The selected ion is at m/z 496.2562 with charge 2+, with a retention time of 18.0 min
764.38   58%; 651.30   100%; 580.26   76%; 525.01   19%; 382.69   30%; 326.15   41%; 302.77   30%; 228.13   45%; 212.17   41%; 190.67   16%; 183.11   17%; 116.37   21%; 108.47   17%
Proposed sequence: AGVLAGHD[Dehydrated]NR (prob. 0.35)
Ion assignments:
y6+ 651.30
y5+ 580.26
y7+ 764.38
b3+ 228.13
y6++ 326.15
y7++ 382.69

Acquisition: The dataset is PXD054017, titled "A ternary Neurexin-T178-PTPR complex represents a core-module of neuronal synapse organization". Species in the dataset: Mus musculus and Rattus norvegicus. The protein sample was treated with trypsin for digestion.